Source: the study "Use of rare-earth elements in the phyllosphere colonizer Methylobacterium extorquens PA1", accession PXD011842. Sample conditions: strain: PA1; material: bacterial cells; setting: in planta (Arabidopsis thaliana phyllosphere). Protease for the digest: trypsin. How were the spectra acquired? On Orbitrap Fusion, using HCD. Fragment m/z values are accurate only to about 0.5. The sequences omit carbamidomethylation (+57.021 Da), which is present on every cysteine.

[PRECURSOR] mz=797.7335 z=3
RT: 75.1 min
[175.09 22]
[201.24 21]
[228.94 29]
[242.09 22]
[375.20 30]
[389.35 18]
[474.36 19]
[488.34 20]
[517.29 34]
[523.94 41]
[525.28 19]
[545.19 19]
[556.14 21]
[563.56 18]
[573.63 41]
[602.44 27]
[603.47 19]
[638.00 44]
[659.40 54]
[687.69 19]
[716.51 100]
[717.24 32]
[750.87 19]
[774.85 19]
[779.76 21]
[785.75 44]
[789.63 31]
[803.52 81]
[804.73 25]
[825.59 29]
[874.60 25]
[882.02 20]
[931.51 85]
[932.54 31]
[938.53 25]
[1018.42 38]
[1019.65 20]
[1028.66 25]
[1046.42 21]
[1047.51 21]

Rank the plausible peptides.
1. MASVQSELEAVEVSGASGGGAVTVR: 0.99

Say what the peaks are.
175.09  y1 or a2
375.20  y3
389.35  b4
474.36  y4
488.34  b9²⁺
517.29  b5
523.94  b10²⁺
545.19  y5
602.44  y6
638.00  b12²⁺
659.40  y7
687.69  b13²⁺
716.51  y8
803.52  y9
874.60  y10
931.51  y11
932.54  y11 iso1
1018.42  y12
1046.42  b10

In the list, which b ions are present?
b4, b5, b9, b10, b12 and b13.

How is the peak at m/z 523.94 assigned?
The peak at m/z 523.94 comes from b10²⁺, that is, the first 10 residues (MASVQSELEA), charge 2+.

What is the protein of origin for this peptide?
Nucleoid-associated protein BK022_10135 (BK022_10135, A0A1S1P191), residues 18 to 42 (shared; other genes: 1).